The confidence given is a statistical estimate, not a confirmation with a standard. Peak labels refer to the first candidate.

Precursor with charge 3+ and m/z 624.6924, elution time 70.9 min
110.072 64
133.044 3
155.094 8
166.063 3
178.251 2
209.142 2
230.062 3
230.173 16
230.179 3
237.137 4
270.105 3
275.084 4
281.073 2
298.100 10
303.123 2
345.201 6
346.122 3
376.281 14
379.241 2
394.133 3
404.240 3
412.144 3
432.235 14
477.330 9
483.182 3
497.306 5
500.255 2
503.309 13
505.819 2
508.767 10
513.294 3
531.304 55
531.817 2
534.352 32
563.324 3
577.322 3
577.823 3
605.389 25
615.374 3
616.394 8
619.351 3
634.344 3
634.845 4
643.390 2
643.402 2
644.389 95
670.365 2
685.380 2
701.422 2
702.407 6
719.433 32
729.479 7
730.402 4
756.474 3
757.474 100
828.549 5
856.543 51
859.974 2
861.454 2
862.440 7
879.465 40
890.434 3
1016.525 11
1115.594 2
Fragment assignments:
110.072: Imm-H
133.044: Imm-C(cam)
209.142: internal VH-CO
230.173: whole tag
237.137: internal VH
270.105: internal HC[Carbamidomethyl]-CO
275.084: internal C[Carbamidomethyl]N
298.100: internal HC[Carbamidomethyl]
345.201: b1
346.122: internal C[Carbamidomethyl]NA
376.281: y1
404.240: a2
412.144: internal HC[Carbamidomethyl]N
432.235: b2
477.330: y2
483.182: internal HC[Carbamidomethyl]NA
497.306: b7^2
500.255: y7-NH3^2
503.309: a3
508.767: y7^2
513.294: b3-H2O
531.304: b3
534.352: y3
577.322: b8^2
577.823: b8^2 isotope
605.389: y4
616.394: a4
634.344: b9^2
634.845: b9^2 isotope
644.389: b4
701.422: y5-H2O
702.407: y5-NH3
719.433: y5
729.479: a5
757.474: b5
828.549: a6
856.543: b6
861.454: y6-H2O
862.440: y6-NH3
879.465: y6
1016.525: y7
1115.594: y8
Possible sequences:
1. [TMT6plex]-DSVILVHC[Carbamidomethyl]NAGTK[TMT6plex] | confident
Mods: a TMT 6/10/11-plex tag on the N-terminus, carbamidomethylation on C8 and a TMT 6/10/11-plex tag on K13; Molecular formula: C75[13C]8H140N20[15N]2O24S; Monoisotopic mass: 1871.0341 Da; Precursor error: +11.4 ppm; Explained intensity: 92%; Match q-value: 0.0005; Organism: Desulfitobacterium hafniense; Neutral mass: 1871.055 Da

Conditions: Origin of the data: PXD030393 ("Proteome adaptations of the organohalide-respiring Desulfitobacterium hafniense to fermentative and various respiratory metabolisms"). The specimen is from Desulfitobacterium hafniense DCB-2. Experimental condition: strain: DCB-2; material: cells; extract: OFF-Gel peptide fraction; fraction: 09. Protease: trypsin. Fragmentation by HCD; spectra measured on Orbitrap Fusion Lumos.